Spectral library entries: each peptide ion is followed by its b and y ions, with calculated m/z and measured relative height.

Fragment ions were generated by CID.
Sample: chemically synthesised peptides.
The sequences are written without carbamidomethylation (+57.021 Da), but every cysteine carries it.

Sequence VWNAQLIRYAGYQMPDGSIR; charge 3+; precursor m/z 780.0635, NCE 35
274.145	1	y5^2
286.155	4	b2
288.203	3	y2
322.672	5	y6^2
375.235	3	y3
388.192	6	y7^2
400.198	3	b3
432.257	15	y4
471.235	5	b4
491.285	12	b8^2
533.753	6	y9^2
547.283	7	y5
562.264	6	y10^2
572.817	12	b9^2
599.294	4	b5
608.335	19	b10^2
644.336	92	y6
679.314	10	y12^2
712.378	12	b6
718.378	21	b12^2
757.364	17	y13^2
775.377	8	y7
813.906	8	y14^2
825.462	7	b7
847.927	100	b14^2
870.448	4	y15^2
896.454	3	b15^2
903.435	24	y8
934.478	8	y16^2
953.967	6	b16^2
981.563	12	b8
982.478	30	b17^2
1025.994	5	b18^2
1027.018	11	y18^2
1066.499	8	y9
1082.536	19	b19^2
1123.520	13	y10
1144.626	6	b9
1194.557	1	y11
1215.663	7	b10
1272.685	6	b11
1357.620	4	y12
1435.748	2	b12
1694.847	1	b14

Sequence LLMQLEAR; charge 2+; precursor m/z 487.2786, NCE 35
175.119	3	y1
227.175	30	b2
246.156	17	y2
308.674	1	y5^2
358.216	5	b3
374.195	43	y6^2
375.199	20	y3
430.737	5	y7^2
599.359	10	b5
616.341	28	y5
728.401	6	b6
747.382	100	y6
799.438	3	b7
860.466	4	y7

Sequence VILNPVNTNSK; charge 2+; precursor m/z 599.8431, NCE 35
213.160	22	b2
234.145	1	y2
282.143	1	y5^2
326.244	13	b3
348.188	2	y3
380.203	8	y7^2
437.225	5	y8^2
440.287	30	b4
449.235	6	y4
493.767	39	y9^2
537.340	2	b5
550.309	6	y10^2
563.278	8	y5
636.408	3	b6
662.347	3	y6
750.451	2	b7
759.400	100	y7
851.499	1	b8
873.442	44	y8
965.541	1	b9
986.527	52	y9
1052.573	1	b10
1099.611	1	y10

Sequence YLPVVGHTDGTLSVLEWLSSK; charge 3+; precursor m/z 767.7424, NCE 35
234.145	2	y2
277.155	6	b2
321.177	30	y3
374.207	2	b3
375.195	2	y6^2
431.737	2	y7^2
434.240	10	b8^2
434.261	10	y4
473.276	2	b4
481.271	1	y8^2
520.264	4	b10^2
572.344	10	b5
581.329	4	y10^2
620.340	21	y5
627.330	10	b12^2
629.366	4	b6
660.364	6	y12^2
717.877	12	y13^2
720.380	39	b14^2
749.383	100	y6
776.922	6	b15^2
841.443	13	b16^2
862.467	39	y7
865.441	14	y16^2
867.472	2	b8
934.483	38	b17^2
961.535	8	y8
964.510	8	y18^2
982.499	20	b9
991.025	79	b18^2
1013.036	94	y19^2
1034.541	46	b19^2
1039.521	3	b10
1048.567	16	y9
1069.578	8	y20^2
1078.057	16	b20^2
1140.568	2	b11
1161.651	2	y10
1253.652	2	b12
1262.699	1	y11
1340.684	3	b13
1439.753	2	b14

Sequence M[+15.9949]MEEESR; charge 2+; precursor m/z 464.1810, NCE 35
175.119	19	y1
260.622	4	y4^2
262.151	40	y2
279.083	21	b2
325.143	7	y5^2
390.663	29	y6^2
391.194	29	y3
408.126	31	b3
520.236	59	y4
537.168	32	b4
649.279	100	y5
666.211	21	b5
753.243	8	b6
780.319	12	y6

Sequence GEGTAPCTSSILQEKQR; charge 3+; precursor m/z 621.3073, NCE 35
187.071	2	b2
216.140	1	y3^2
244.093	1	b3
303.178	1	y2
345.140	3	b4
401.233	1	y6^2
416.178	6	b5
431.272	1	y3
457.775	1	y7^2
501.291	1	y8^2
513.230	1	b6
544.807	1	y9^2
595.330	1	y10^2
673.261	1	b7
675.346	1	y11^2
688.374	1	y5
723.872	100	y12^2
759.391	33	y13^2
774.309	1	b8
780.372	1	b15^2
801.458	1	y6
809.914	7	y14^2
838.425	60	y15^2
844.401	1	b16^2
948.373	1	b10
1001.574	1	y8
1061.457	1	b11
1302.599	1	b13

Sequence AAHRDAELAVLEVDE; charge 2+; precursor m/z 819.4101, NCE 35
263.087	3	y2
280.140	1	b3
362.156	6	y3
376.178	1	b7^2
432.720	4	b8^2
436.242	1	b4
468.238	21	b9^2
491.198	7	y4
517.773	37	b10^2
551.268	2	b5
574.315	27	b11^2
604.282	18	y5
622.306	3	b6
638.836	100	b12^2
679.844	2	y12^2
688.370	53	b13^2
703.351	10	y6
745.884	53	b14^2
748.373	6	y13^2
751.348	11	b7
774.388	7	y7
864.432	21	b8
887.472	3	y8
935.469	34	b9
1016.515	2	y9
1034.538	72	b10
1087.552	1	y10
1147.622	33	b11
1202.579	1	y11
1276.664	13	b12
1358.680	1	y12
1375.733	2	b13
1490.760	1	b14
1495.739	1	y13

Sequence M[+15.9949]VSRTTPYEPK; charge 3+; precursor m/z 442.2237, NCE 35
147.113	1	y1
187.108	1	y3^2
244.166	20	y2
245.626	4	b4^2
247.111	6	b2
296.150	7	b5^2
317.166	45	y5^2
334.143	1	b3
346.673	74	b6^2
367.690	1	y6^2
373.208	2	y3
395.200	2	b7^2
418.213	2	y7^2
476.731	3	b8^2
490.244	1	b4
496.264	3	y8^2
536.271	4	y4
539.780	61	y9^2
541.253	17	b9^2
589.314	13	y10^2
589.779	13	b10^2
591.292	4	b5
633.324	100	y5
692.340	18	b6
734.372	1	y6
789.392	1	b7
835.420	2	y7
952.456	1	b8
1081.498	1	b9

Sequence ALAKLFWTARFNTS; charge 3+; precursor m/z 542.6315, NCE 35
185.128	5	b2
207.098	2	y2
249.176	1	b5^2
256.166	1	b3
321.140	1	y3
322.710	1	b6^2
348.177	1	y6^2
384.261	1	b4
398.701	5	y7^2
415.750	9	b7^2
466.274	11	b8^2
468.209	3	y4
491.741	12	y8^2
497.345	10	b5
501.792	12	b9^2
565.275	1	y9^2
579.843	9	b10^2
621.817	1	y10^2
624.310	4	y5
644.413	6	b6
653.377	6	b11^2
685.864	1	y11^2
695.347	7	y6
710.398	34	b12^2
721.383	24	y12^2
760.922	100	b13^2
796.395	4	y7
830.492	7	b7
931.540	1	b8
982.474	1	y8
1002.577	1	b9
1158.678	1	b10

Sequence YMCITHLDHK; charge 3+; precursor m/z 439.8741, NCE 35
147.113	8	y1
200.103	2	y3^2
284.172	19	y2
295.111	25	b2
325.174	5	y5^2
399.199	4	y3
403.670	24	b6^2
432.240	13	y7^2
455.142	7	b3
460.212	2	b7^2
512.256	100	y8^2
512.283	100	y4
517.725	29	b8^2
577.776	57	y9^2
586.255	33	b9^2
649.342	3	y5
669.273	1	b5
750.389	3	y6
806.332	1	b6
863.473	1	y7
1023.504	1	y8
1034.443	1	b8

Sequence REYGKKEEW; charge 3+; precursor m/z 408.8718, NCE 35
205.097	22	y1
225.111	1	b3^2
253.622	1	b4^2
286.151	31	b2
296.142	1	y4^2
317.669	3	b5^2
334.140	1	y2
360.190	3	y5^2
381.716	17	b6^2
446.238	15	b7^2
449.214	6	b3
463.182	1	y3
470.232	37	y7^2
506.236	12	b4
510.759	100	b8^2
534.753	1	y8^2
591.277	7	y4
634.331	10	b5
719.372	2	y5
762.426	3	b6
776.394	1	y6
891.468	1	b7
939.457	1	y7
1068.500	1	y8

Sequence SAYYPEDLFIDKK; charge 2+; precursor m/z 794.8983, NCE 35
275.208	4	y2
322.140	14	b3
390.235	3	y3
485.203	5	b4
503.319	2	y4
504.274	1	y8^2
552.800	14	y9^2
582.256	1	b5
634.332	27	y10^2
650.387	4	y5
711.298	1	b6
715.864	24	y11^2
751.382	4	y12^2
763.471	15	y6
826.325	4	b7
878.498	5	y7
939.409	2	b8
1007.541	3	y8
1086.478	8	b9
1104.594	100	y9
1199.562	2	b10
1267.657	10	y10
1314.589	6	b11
1430.720	1	y11
1442.684	1	b12